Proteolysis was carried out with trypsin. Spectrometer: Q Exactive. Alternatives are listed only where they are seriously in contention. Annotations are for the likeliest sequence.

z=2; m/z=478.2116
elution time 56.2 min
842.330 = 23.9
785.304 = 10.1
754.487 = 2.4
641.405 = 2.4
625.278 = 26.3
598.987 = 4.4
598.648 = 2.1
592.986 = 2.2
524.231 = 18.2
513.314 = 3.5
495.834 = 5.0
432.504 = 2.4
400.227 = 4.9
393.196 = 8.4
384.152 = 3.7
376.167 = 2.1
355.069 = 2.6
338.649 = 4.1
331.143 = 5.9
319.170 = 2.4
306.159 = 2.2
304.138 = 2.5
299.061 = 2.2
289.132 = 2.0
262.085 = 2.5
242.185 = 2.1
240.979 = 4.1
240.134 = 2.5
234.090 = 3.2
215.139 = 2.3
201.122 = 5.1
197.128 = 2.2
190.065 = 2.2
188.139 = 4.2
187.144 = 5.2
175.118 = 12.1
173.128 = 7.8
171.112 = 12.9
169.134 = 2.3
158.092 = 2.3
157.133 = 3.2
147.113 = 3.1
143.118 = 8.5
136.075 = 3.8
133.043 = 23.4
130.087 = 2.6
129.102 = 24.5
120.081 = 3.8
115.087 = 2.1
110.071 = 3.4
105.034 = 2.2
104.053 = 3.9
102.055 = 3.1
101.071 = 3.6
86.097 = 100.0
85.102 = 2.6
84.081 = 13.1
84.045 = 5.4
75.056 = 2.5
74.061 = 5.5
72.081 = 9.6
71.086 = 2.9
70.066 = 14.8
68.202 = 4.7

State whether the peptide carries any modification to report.
Yes, this peptide carries carbamidomethylation on C3.

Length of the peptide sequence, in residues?
8 amino acid residues.

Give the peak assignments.
175.12 [y1]; 306.16 [y2]; 524.23 [y4]; 625.28 [y5]; 785.30 [y6]; 842.33 [y7]; 171.11 [b2]; 331.14 [b3]; 158.09 [y1-NH3]; 289.13 [y2-NH3]; 376.17 [y3-NH3]; 304.14 [y5-H2O++]; 384.15 [y6-H2O++]; 143.12 [a2]; 234.09 [internal C[Carbamidomethyl]T-CO]; 262.09 [internal C[Carbamidomethyl]T]; 74.06 [immonium T]; 86.10 [immonium L/I]; 104.05 [immonium M]; 133.04 [immonium C(cam)]

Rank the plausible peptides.
LGC[Carbamidomethyl]TMSMR
Confidence: confident